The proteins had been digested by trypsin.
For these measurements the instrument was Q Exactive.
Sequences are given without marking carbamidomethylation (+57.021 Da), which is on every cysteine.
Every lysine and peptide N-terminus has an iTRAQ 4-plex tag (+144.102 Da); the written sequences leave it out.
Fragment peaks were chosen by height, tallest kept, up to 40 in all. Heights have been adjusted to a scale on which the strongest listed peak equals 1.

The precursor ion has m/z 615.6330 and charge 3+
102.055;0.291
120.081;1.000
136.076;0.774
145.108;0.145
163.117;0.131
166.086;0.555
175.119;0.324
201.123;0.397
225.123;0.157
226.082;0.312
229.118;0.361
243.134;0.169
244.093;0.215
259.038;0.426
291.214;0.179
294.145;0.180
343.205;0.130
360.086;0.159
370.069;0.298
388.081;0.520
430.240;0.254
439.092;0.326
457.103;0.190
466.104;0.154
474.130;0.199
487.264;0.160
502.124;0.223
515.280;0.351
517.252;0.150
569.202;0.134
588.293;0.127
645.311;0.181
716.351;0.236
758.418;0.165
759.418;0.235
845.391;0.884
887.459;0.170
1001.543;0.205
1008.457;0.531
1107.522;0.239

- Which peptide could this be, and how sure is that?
  WGEAGAEYVVESTGVF [very strong]

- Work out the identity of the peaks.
  102.055 = immonium E, 120.081 = immonium F, 136.076 = immonium Y, 145.108 = intact tag, 166.086 = y(1), 517.252 = b(3), 588.293 = b(4), 645.311 = b(5), 716.351 = b(6), 845.391 = b(7), 1008.457 = b(8), 1107.522 = b(9)

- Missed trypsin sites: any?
  No missed cleavages.

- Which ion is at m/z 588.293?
  The peak at m/z 588.293 comes from b(4), that is, the first 4 residues (WGEA), charge 1+.

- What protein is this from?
  Glyceraldehyde-3-phosphate dehydrogenase (Gapdh, P16858), residues 85 to 100 (not unique: other genes encoding it, 2).